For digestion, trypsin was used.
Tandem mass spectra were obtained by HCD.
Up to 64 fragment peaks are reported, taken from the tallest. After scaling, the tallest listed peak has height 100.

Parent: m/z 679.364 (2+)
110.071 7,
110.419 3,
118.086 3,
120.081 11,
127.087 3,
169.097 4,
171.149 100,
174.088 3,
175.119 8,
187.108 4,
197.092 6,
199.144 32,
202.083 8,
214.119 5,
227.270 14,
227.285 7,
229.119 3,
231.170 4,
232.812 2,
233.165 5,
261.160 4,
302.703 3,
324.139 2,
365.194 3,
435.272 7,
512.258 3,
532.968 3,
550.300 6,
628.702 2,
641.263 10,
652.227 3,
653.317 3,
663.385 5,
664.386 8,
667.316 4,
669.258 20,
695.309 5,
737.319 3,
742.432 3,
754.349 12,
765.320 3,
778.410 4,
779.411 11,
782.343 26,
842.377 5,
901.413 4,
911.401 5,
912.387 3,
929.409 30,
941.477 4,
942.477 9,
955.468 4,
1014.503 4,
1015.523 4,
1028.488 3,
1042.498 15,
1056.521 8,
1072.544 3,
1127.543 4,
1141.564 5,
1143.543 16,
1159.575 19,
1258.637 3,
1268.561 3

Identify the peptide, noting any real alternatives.
VVSGGTDNHLFLV [very likely, 90%]

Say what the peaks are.
a(2) (171.149), b(2) (199.144), y(11) (1159.575), imm(F) (120.081), SGG internal (202.083), imm(H) (110.071), y(11)-H2O (1141.564), y(2) (231.170), y(9) (1015.523), b(11) (1127.543), y(8)-NH3 (941.477), y(6) (742.432), y(10) (1072.544), NHLF internal (512.258), NHL internal (365.194), y(12) (1258.637), y(1) (118.086)

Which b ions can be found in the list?
b2 and b11.